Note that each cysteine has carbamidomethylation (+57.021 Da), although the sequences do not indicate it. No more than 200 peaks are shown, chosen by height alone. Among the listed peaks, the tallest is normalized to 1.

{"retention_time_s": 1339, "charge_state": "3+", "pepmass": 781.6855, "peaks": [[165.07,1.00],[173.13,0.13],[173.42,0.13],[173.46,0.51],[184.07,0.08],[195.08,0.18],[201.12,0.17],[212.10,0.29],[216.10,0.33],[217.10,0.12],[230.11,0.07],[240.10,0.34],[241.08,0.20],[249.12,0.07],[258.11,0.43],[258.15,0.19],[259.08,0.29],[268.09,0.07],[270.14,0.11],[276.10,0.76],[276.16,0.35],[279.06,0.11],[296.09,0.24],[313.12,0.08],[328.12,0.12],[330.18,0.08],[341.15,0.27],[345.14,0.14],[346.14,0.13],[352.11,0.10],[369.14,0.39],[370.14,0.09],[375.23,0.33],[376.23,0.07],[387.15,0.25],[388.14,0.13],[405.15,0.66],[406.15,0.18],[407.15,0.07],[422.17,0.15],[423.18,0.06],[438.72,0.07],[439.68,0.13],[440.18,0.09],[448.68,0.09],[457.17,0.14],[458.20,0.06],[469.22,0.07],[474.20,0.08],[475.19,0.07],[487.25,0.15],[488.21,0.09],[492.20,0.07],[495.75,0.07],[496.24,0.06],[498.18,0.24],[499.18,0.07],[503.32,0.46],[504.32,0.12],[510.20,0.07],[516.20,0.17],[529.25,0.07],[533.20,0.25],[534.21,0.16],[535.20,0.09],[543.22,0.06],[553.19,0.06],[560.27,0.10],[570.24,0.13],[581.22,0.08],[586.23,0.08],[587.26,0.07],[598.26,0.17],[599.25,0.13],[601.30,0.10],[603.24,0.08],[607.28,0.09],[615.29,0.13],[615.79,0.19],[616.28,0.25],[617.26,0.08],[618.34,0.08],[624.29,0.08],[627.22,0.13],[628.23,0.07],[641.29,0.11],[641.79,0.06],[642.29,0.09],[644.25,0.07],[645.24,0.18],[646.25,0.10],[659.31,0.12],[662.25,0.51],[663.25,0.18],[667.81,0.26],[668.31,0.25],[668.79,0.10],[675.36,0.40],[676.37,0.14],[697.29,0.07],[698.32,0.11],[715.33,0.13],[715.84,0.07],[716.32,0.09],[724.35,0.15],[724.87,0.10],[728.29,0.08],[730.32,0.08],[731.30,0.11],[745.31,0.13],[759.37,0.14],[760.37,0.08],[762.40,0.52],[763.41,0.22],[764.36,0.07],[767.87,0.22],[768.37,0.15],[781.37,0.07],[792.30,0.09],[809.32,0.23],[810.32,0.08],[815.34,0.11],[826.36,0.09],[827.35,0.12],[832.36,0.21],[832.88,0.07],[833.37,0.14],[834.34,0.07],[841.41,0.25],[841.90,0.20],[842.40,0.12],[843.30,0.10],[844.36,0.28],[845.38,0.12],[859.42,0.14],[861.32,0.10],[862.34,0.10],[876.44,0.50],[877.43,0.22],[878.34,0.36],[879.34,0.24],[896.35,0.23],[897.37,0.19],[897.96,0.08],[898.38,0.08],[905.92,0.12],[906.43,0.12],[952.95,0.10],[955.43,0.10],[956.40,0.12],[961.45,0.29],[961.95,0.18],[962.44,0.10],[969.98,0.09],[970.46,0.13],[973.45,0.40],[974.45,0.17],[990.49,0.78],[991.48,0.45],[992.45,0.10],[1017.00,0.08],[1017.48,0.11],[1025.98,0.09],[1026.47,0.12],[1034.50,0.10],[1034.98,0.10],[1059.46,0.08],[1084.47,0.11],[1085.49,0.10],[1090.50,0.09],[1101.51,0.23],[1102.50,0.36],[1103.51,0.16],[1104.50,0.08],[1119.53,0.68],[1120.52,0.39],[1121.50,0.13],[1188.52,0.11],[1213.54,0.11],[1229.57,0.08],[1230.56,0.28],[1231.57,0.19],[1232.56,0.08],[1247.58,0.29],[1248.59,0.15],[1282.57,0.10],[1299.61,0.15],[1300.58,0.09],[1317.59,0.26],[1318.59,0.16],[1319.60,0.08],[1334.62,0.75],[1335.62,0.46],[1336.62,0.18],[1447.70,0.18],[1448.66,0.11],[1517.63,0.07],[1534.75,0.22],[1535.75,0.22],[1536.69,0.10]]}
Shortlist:
- M(ox)QEQEFSLSQENNSGDKVEK (0.99)
Mods: oxidation on M1 | Molecular formula: C95H151N27O40S | Mass error: +0.6 ppm | Share of listed intensity explained: 58% | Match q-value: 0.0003 | Organism: Fusobacterium nucleatum | Observed mass: 2342.035 Da | Order not shown by the fragments: M1-Q2, E19-K20
Peak assignments: 173.13: internal-SL-CO, 201.12: internal-SL, 212.10: b(2)-CH4SO, 216.10: internal-SQ, 230.11: internal-QE-CO, 240.10: internal-QE-H2O, 258.11: internal-QE, 259.08: b(2)-NH3, 276.10: b(2), 276.16: y(2), 341.15: b(3)-CH4SO, 345.14: internal-SQE, 369.14: internal-EQE-H2O, 375.23: y(3), 376.23: y(3) 13C, 387.15: internal-EQE, 405.15: b(3), 438.72: y(8)²⁺, 495.75: y(9)²⁺, 503.32: y(4), 504.32: y(4) 13C, 533.20: b(4), 560.27: y(10)²⁺, 615.29: y(11)-H2O²⁺, 615.79: y(11)-NH3²⁺, 616.28: y(11)-NH3²⁺ 13C, 618.34: y(5), 624.29: y(11)²⁺, 659.31: y(12)-NH3²⁺, 662.25: b(5), 663.25: b(5) 13C, 667.81: y(12)²⁺, 668.31: y(12)²⁺ 13C, 675.36: y(6), 676.37: y(6) 13C, 724.35: y(13)²⁺, 759.37: y(14)-NH3²⁺, 762.40: y(7), 763.41: y(7) 13C, 767.87: y(14)²⁺, 768.37: y(14)²⁺ 13C, 792.30: b(6)-NH3, 809.32: b(6), 810.32: b(6) 13C, 832.88: y(15)-NH3²⁺, 841.41: y(15)²⁺, 841.90: y(15)²⁺ 13C, 842.40: y(15)²⁺ 13C2, 859.42: y(8)-NH3, 876.44: y(8), 878.34: b(7)-H2O, 879.34: b(7)-H2O 13C, 896.35: b(7), 905.92: y(16)²⁺, 906.43: y(16)²⁺ 13C, 961.45: y(17)-NH3²⁺, 961.95: y(17)-NH3²⁺ 13C, 973.45: y(9)-NH3, 990.49: y(9), 1025.98: y(18)-NH3²⁺, 1034.50: y(18)²⁺, 1101.51: y(10)-H2O, 1102.50: y(10)-NH3, 1103.51: y(10)-NH3 13C, 1119.53: y(10), 1120.52: y(10) 13C, 1229.57: y(11)-H2O, 1230.56: y(11)-NH3, 1231.57: y(11)-NH3 13C, 1247.58: y(11), 1248.59: y(11) 13C, 1317.59: y(12)-NH3, 1318.59: y(12)-NH3 13C, 1319.60: y(12)-NH3 13C2, 1334.62: y(12), 1335.62: y(12) 13C, 1336.62: y(12) 13C2, 1447.70: y(13), 1534.75: y(14), 1535.75: y(14) 13C

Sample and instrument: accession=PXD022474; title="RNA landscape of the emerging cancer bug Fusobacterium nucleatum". Sample origin: Fusobacterium nucleatum subsp. nucleatum ATCC 23726. The sample: strain: ATCC 23726. Enzyme: trypsin. MS/MS on Orbitrap Fusion, fragmentation by HCD.